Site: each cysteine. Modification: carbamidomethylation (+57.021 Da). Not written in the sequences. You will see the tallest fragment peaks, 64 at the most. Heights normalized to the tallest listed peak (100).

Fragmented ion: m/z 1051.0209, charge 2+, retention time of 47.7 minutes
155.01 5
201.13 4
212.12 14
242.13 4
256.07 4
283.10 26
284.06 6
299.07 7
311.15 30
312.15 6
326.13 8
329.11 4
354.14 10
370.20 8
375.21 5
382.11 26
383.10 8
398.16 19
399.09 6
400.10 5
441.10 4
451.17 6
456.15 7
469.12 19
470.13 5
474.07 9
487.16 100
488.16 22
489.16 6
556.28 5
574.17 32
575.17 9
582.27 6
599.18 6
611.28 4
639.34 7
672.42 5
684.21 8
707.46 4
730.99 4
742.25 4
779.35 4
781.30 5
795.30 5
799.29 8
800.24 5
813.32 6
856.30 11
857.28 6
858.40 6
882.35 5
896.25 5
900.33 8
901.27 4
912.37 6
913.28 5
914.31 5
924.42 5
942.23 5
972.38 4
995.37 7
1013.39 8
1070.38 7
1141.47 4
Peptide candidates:
  VTASDPLDTLGSEGALSPGGVAS (0.90)
PTMs: none | Molecular formula: C88H145N23O36 | Calculated mass: 2100.0223 Da | Precursor error: +2.4 ppm | Intensity explained: 41% | Measured neutral mass: 2100.027 Da | Order not fixed by the main ion series: V1-T2, A3-D5, P6-L7, L10-L16, P18-S23
Identified fragments: 487.16 is y(6) | 574.17 is y(7) | 488.16 is y(6) M+1 | 469.12 is y(6)-H2O | 575.17 is y(7) M+1 | 474.07 is b(5) | 900.33 is b(9) | 684.21 is b(7) | 799.29 is b(8) | 456.15 is b(5)-H2O | 995.37 is b(10)-H2O | 882.35 is b(9)-H2O | 800.24 is b(8) M+1 | 781.30 is b(8)-H2O | 201.13 is b(2) | 901.27 is b(9) M+1

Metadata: The sample material stems from Homo sapiens. Sample conditions: material: frozen kidney biopsy tissue; extract: IgG co-immunoprecipitation (protein G beads). Digested with trypsin. Instrument = Orbitrap Fusion Lumos. Expect fragment mass errors of up to 0.5 m/z.